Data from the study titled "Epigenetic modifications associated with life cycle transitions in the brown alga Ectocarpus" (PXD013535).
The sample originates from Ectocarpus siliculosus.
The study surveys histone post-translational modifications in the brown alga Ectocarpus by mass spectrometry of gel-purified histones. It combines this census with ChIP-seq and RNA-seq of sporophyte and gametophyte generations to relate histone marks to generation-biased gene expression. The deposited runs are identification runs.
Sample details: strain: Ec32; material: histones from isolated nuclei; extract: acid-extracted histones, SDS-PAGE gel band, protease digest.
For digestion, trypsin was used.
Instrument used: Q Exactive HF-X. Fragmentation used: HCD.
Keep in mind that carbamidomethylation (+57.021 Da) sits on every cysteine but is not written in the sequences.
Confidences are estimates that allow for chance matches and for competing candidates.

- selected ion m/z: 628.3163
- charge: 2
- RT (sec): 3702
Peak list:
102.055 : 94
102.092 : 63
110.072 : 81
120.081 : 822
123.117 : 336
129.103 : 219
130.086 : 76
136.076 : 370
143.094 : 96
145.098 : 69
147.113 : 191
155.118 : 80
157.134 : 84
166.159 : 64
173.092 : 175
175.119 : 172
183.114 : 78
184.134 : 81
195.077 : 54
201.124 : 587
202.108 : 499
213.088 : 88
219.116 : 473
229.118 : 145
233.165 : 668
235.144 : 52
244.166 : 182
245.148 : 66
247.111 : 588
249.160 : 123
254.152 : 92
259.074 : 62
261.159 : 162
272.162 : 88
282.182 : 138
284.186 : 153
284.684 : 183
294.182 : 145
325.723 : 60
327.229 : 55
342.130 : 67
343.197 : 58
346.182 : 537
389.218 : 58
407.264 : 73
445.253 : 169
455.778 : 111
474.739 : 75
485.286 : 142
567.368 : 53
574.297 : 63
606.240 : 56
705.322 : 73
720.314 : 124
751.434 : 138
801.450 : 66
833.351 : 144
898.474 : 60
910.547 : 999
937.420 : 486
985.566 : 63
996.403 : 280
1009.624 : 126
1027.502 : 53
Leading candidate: DIEM(+15.99)GTSVIFK - firm
Monoisotopic mass: 1254.6166 Da | Precursor mass error: +1.2 ppm | Bond coverage: 6 of 10 | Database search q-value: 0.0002 | Protein match: Cytochrome b-c1 complex subunit Rieske, mitochondrial (QCR, D7FK16) | Protein's organism: Ectocarpus siliculosus | Observed mass: 1254.618 Da
Fragment matches:
- 102.055: imm(E)
- 120.081: imm(F)
- 129.103: y1-18
- 130.086: y1-17
- 147.113: y1
- 201.124: a2
- 229.118: b2
- 294.182: y2
- 407.264: y3
- 751.434: y7
- 898.474: y8
- 1027.502: y9